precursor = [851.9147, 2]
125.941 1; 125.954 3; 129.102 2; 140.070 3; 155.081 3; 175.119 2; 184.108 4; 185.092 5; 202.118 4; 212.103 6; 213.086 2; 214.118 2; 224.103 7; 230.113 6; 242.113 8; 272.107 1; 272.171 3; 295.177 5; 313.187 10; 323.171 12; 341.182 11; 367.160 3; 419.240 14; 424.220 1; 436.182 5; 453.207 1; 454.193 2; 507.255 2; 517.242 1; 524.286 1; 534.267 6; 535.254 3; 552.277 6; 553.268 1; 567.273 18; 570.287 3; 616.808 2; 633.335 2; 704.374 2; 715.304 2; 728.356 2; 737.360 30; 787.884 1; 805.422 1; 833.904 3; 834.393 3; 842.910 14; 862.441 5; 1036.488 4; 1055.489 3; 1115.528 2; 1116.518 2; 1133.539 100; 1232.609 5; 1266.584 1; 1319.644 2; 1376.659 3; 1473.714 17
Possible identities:
1. QTPGSVPC[Propionamide]GTAVDFPR (good)
Chemical formula: C73H115N21O24S | From protein: Beta-hexosaminidase Amuc_2136 (Amuc_2136, B2UPR7)
Fragment annotation: y1 = 175.119, y2 = 272.171, y3 = 419.240, y4 = 534.267, y5 = 633.335, y6 = 704.374, y7 = 805.422, y8 = 862.441, y9 = 1036.488, y10 = 1133.539, y10^2+ = 567.273, y11 = 1232.609, y11^2+ = 616.808, y12 = 1319.644, y13 = 1376.659, y14 = 1473.714, y14^2+ = 737.360, y15^2+ = 787.884, b2 = 230.113, b6 = 570.287, y4-NH3 = 517.242, y10-H2O = 1115.528, y10-NH3 = 1116.518, y14-H2O^2+ = 728.356, b2-H2O = 212.103, b2-NH3 = 213.086, b4-NH3 = 367.160, b5-H2O = 453.207, b5-NH3 = 454.193, b6-H2O = 552.277, b13-H2O = 1266.584, a2 = 202.118, parent-H2O^2+ = 842.910, int PG = 155.081, int PGS-H2O = 224.103, int PGS = 242.113, int PC[Propionamide] = 272.107, int PGSV = 341.182

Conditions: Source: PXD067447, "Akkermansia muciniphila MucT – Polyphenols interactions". The material is from Akkermansia muciniphila ATCC BAA-835. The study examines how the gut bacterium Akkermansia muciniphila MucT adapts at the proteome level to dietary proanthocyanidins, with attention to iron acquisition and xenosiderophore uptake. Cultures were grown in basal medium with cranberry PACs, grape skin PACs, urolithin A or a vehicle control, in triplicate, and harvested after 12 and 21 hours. The sample: strain: MucT (ATCC BAA-835); material: cells; medium: basal medium; treatment: vehicle control; time: 21 h. Digestion protease: trypsin. Spectra from Orbitrap Exploris 480, fragmentation method HCD.